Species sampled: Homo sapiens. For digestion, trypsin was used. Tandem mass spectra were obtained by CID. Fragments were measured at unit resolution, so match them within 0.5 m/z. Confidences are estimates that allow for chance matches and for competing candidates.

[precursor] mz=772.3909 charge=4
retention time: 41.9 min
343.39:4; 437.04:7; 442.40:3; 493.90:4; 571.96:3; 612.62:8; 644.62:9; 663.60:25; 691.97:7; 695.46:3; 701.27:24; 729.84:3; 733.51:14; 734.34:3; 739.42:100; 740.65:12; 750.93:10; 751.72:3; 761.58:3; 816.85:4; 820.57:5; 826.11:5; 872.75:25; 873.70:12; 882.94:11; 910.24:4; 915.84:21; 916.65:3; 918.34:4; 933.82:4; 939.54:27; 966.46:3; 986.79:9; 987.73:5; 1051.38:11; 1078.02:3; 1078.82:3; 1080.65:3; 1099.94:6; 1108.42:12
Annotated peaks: y3 at 343.39; y8²⁺ at 437.04; y4 at 442.40; y6 at 612.62; b18³⁺ at 644.62; b19³⁺ at 663.60; b20³⁺ at 701.27; b21³⁺ at 739.42; b6 at 761.58; y8 at 872.75; y8 13C at 873.70; b26³⁺ or b8-NH3 at 915.84; b27³⁺ at 939.54; y9 at 986.79; y9 13C at 987.73; b20²⁺ at 1051.38; b21²⁺ at 1108.42
Suggested sequence: [+304.2071]-TGSGGPGNHPHGPDASAEGLNPYGLVAPR, fairly high
Calculated mass: 3085.5290 Da; Precursor mass error: +1.8 ppm; Explained intensity: 72%; Protein: Fermitin family homolog 3 (FERMT3, Q86UX7); Location: 482-510; Organism: Homo sapiens; Precursor neutral mass: 3085.534 Da; Order not shown by the fragments: T1-P6, G7-E18, P22-Y23, G24-L25, P28-R29